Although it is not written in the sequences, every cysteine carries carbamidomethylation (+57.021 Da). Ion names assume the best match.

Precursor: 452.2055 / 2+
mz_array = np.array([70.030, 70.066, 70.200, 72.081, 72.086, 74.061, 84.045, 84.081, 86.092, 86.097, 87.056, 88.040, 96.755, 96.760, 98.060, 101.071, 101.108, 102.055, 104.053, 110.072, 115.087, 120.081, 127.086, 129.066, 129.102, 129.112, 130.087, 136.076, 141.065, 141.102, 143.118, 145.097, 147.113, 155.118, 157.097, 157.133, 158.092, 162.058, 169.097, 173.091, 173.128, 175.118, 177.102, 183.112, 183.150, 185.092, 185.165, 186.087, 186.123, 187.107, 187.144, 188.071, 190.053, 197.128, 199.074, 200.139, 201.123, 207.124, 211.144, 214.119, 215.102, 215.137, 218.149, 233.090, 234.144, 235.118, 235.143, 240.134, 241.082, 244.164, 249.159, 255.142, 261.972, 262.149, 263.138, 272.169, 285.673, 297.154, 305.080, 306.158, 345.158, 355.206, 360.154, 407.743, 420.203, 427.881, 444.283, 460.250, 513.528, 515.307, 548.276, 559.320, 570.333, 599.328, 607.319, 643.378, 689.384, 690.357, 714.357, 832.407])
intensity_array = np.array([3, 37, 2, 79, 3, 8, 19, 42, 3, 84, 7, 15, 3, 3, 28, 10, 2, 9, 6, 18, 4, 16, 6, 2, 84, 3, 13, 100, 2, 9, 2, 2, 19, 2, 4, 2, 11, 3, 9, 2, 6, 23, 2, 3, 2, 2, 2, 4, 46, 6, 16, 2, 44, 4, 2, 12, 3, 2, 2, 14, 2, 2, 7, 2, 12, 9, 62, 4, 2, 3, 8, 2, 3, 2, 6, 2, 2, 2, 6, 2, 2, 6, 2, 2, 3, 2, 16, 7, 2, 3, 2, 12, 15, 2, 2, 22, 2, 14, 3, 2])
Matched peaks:
147.113	y(1)
218.149	y(2)
355.206	y(3)
599.328	y(5)
714.357	y(6)
190.053	b(1)
305.080	b(2)
129.102	y(1)-18
130.087	y(1)-17
200.139	y(2)-18
201.123	y(2)-17
241.082	b(2)-64
162.058	a(1)
420.203	p-64^2
70.066	imm(P)
84.081	imm(K-17)
88.040	imm(D)
101.108	imm(K)
104.053	imm(M)
110.072	imm(H)
120.081	imm(F)
Possible identities:
  [Acetyl]-M[Oxidation]DFPHAK	high, 99%
Modifications: acetylation on the N-terminus and oxidation on M1
Chemical formula: C40H58N10O12S
Calculated monoisotopic mass: 902.3956 Da
Mass error: +0.9 ppm
Intensity explained: 30%
Cleavages seen: 5 of 6
From protein: Calcium-transporting ATPase (TRIADDRAFT_28963, B3S4L8)
Observed mass: 902.396 Da
Residues the ladder does not order: F3-P4

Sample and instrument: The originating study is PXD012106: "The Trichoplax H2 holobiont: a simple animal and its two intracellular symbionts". Sample organism: Trichoplax sp. H2. Sample conditions: material: whole animals. Proteolysis was carried out with trypsin. Recorded with HCD fragmentation (instrument: Q Exactive).